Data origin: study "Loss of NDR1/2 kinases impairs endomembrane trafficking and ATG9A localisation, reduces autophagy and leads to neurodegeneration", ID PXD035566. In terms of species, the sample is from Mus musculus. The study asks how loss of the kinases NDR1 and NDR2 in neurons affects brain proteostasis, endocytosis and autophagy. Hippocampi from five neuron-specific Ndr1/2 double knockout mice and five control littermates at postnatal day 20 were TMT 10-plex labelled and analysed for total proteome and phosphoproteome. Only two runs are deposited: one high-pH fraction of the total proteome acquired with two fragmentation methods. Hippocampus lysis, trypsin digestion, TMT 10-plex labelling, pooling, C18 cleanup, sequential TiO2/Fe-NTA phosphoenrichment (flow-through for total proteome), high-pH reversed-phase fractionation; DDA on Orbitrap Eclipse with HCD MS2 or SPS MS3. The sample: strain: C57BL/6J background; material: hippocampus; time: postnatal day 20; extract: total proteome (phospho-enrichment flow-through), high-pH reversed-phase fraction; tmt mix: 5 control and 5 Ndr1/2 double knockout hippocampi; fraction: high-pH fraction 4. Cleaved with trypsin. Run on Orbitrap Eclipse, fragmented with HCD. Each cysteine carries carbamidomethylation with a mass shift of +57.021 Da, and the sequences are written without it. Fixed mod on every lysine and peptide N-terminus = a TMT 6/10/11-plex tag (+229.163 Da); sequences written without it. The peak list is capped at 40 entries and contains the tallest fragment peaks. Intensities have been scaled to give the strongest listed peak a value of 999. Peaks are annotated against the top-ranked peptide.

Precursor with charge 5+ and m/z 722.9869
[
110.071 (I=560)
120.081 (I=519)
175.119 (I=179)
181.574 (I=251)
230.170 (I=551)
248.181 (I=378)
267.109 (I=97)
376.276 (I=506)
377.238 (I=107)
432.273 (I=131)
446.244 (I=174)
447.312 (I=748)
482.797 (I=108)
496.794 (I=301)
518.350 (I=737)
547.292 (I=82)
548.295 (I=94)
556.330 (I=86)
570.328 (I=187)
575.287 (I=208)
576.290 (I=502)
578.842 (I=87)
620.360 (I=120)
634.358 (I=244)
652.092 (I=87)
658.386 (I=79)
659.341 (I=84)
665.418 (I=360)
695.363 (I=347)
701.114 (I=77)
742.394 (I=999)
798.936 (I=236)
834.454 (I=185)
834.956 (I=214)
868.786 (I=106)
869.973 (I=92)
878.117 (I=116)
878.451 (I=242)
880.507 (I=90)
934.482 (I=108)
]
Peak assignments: 376.28 [y1 +K]; 447.31 [y2 +A]; 518.35 [y3 +A]; 665.42 [y4 +F]; 880.51 [y6 +SQ]; 576.29 [y23^5]; 432.27 [b3^2 +KFE]; 496.79 [b4^2 +E]; 570.33 [b5^2 +F]; 634.36 [b6^2 +Q]; 742.39 [b8^2 +TD]; 798.94 [b9^2 +L]; 834.45 [b10^2 +A]; 869.97 [b11^2 +A]; 878.12 [b18^3]; 267.11 [internal-HE]; 110.07 [immonium H]; 120.08 [immonium F]; 230.17 [cleaved tag]; 834.96 [b10^2 isotope]; 878.45 [b18^3 isotope]
Likeliest peptide: KFEEFQTDLAAHEERVNEVSQFAAK
Reliability: 0.99
Could also be: n/a
Elemental formula: C153[13C]12H255N38[15N]3O49
Calculated mass: 3609.9036 Da
Precursor mass error: -1.5 ppm
Intensity explained: 73%
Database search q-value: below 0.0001
From protein: Spectrin alpha chain, non-erythrocytic 1 (Sptan1, P16546)
Residues: 190-214
Observed mass: 3609.898 Da